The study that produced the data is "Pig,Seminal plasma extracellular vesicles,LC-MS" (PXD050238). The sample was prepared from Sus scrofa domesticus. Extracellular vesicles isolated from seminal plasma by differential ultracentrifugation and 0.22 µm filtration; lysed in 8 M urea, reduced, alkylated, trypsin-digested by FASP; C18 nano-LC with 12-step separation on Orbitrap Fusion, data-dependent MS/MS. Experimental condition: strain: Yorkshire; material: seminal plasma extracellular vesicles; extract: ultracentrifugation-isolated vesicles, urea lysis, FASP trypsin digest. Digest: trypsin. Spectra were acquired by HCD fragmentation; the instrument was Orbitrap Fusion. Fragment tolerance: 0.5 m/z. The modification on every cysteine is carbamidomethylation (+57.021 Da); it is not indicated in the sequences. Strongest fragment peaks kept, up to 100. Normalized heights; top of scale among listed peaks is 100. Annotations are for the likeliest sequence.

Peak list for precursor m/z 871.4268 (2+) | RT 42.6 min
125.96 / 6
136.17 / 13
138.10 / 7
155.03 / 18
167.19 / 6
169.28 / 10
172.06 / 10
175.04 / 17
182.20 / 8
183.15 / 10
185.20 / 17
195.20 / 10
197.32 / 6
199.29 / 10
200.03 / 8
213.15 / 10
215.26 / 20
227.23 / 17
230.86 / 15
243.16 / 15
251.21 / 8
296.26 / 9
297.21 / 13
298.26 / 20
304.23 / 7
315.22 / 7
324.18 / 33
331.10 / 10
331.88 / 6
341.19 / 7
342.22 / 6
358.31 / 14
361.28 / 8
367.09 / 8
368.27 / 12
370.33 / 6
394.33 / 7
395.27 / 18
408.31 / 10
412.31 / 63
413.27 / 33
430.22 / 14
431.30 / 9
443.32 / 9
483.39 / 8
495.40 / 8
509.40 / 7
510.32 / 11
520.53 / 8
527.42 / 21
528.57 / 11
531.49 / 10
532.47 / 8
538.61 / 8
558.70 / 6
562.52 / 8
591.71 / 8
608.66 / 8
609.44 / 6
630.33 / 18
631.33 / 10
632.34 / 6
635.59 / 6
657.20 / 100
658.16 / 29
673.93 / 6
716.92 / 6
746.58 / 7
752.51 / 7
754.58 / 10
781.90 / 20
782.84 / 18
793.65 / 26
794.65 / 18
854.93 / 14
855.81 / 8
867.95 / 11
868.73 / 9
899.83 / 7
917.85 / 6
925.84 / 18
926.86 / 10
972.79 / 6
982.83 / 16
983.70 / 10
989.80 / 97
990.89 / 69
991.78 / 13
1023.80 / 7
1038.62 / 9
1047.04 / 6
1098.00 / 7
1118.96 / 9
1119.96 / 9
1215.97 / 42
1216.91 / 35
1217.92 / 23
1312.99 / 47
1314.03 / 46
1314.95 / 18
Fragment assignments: y2 +ER = 304.23, y4 +NL = 531.49, y5 +V = 630.33, y6 +Y = 793.65, y8 +PV = 989.80, y8^2+ = 495.40, y9 +E = 1118.96, y10 +P = 1215.97, y10^2+ = 608.66, y11 +P = 1312.99, y11^2+ = 657.20, b3 +QAD = 315.22, b4 +D = 430.22, b5 +P = 527.42, y8-17 = 972.79, b2-18 = 182.20, b2-17 = 183.15, b3-18 = 297.21, b3-17 = 298.26, b4-18 = 412.31, b5-18 = 509.40, b5-17 = 510.32, Imm-Y = 136.17, y8 M+1 = 990.89, y10 M+1 = 1216.91, y11 M+1 = 1314.03
Likeliest peptide: QADDPPEPVYVNLER (prob. 99%)
Molecular formula: C76H116N20O27
Calculated mass: 1740.8319 Da
Backbone bonds with an ion: 9 of 14
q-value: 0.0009
Order taken from the database: Q1-D3, P8-V9, N12-L13, E14-R15